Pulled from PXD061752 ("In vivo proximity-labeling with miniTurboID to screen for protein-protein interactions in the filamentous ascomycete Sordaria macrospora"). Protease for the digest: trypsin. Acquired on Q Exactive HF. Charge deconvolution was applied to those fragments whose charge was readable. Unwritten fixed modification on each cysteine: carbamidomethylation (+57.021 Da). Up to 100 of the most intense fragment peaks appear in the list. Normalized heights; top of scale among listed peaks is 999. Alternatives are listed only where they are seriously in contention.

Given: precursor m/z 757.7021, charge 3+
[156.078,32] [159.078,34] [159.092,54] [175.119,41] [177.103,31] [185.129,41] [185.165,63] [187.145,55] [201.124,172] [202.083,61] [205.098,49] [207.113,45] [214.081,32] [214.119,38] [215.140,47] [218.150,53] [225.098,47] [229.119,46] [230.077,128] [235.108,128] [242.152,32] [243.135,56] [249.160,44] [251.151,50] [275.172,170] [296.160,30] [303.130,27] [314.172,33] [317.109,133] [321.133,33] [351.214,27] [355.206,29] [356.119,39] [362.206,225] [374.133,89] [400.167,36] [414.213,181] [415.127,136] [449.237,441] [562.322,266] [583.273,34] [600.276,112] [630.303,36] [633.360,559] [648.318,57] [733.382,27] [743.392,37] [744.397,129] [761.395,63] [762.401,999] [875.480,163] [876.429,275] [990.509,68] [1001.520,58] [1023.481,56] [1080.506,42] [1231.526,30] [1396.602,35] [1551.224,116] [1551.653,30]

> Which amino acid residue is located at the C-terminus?
Lysine (K).

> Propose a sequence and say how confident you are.
  YLHSFLDFGSNDIEALSSGAK, 0.99

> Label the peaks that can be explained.
177.103 internal-FG-CO
185.129 internal-AL
201.124 y2-NH3
202.083 internal-SN
205.098 internal-FG
207.113 internal-SF-CO
215.140 internal-IE-CO
218.150 y2
225.098 internal-HS
229.119 internal-LD
230.077 internal-ND
235.108 internal-SF
243.135 internal-IE
249.160 a2
251.151 internal-LH
275.172 y3
296.160 internal-IEA-H2O
303.130 internal-SSGA
314.172 internal-IEA
317.109 internal-SND
362.206 y4
374.133 internal-GSND
414.213 b3
449.237 y5
562.322 y6
630.303 b5-H2O
633.360 y7
648.318 b5
743.392 b6-H2O
744.397 y8-H2O
761.395 b6
762.401 y8
875.480 y9
876.429 b7
990.509 y10
1023.481 b8
1080.506 b9
1396.602 b12

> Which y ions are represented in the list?
y2, y3, y4, y5, y6, y7, y8, y9 and y10.

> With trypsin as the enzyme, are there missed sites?
There are none.

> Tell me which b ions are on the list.
b3, b5, b6, b7, b8, b9 and b12.